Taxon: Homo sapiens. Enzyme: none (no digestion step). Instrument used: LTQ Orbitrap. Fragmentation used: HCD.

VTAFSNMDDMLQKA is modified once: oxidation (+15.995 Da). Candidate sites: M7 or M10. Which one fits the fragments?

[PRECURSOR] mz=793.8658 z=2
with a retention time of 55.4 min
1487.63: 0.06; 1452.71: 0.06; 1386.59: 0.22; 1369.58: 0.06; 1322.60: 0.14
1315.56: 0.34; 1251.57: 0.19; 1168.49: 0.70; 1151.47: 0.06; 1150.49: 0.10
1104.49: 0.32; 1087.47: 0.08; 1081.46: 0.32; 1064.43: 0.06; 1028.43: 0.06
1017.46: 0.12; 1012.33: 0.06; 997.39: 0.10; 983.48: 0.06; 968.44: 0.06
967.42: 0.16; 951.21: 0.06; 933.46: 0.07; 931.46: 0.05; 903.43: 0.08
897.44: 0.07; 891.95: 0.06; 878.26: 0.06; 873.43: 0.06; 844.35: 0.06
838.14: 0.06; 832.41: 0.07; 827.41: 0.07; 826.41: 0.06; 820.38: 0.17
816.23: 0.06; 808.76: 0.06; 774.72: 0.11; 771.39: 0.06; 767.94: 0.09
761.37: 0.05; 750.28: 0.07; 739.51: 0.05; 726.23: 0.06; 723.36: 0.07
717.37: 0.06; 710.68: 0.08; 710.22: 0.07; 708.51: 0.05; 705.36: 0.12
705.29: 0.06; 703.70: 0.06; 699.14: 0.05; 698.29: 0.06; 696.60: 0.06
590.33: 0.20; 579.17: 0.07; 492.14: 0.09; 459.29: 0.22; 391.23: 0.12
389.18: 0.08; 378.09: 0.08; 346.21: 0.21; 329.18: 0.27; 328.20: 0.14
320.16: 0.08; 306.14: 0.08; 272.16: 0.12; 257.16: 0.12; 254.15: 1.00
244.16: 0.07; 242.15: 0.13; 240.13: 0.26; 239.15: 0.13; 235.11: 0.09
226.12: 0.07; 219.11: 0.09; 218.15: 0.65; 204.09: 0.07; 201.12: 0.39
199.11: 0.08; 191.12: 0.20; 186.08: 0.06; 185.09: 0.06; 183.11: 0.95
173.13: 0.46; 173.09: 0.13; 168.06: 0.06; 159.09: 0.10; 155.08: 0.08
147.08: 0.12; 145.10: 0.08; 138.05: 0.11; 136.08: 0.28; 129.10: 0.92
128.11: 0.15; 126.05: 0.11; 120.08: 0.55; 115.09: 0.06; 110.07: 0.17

The modified residue is M7: VTAFSNM(+15.99)DDMLQKA. Placement on M7 fits y5 at 590.33, y6 at 705.36 and y7 at 820.38; placement on M10 does not.

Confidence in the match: 0.99
Fragment annotation: 254.15: b3-H2O | 183.11: b2-H2O | 1168.49: y10 | 218.15: y2 | 120.08: imm(F) | 173.13: a2 | 201.12: b2 | 1315.56: y11 | 1104.49: y10-CH4SO | 1081.46: y9 | 329.18: y3-NH3 | 1386.59: y12 | 459.29: y4 | 346.21: y3 | 191.12: int(AF-CO) | 590.33: y5 | 1251.57: y11-CH4SO | 820.38: y7 | 967.42: y8 | 328.20: y3-H2O | 1322.60: y12-CH4SO | 242.15: int(LQ) | 173.09: int(TA) | 705.36: y6 | 1017.46: y9-CH4SO | 272.16: b3 | 257.16: int(QK) | 1150.49: y10-H2O | 997.39: b9 | 235.11: int(FS) | 219.11: int(AF) | 492.14: int(NM(+15.99)DD) | 145.10: int(TA-CO) | 155.08: int(TA-H2O) | 903.43: y8-CH4SO | 320.16: int(TAF) | 306.14: int(AFS) | 378.09: int(M(+15.99)DD) | 244.16: a3 | 1369.58: b12 | 1151.47: y10-NH3 | 1064.43: y9-NH3 | 1487.63: y13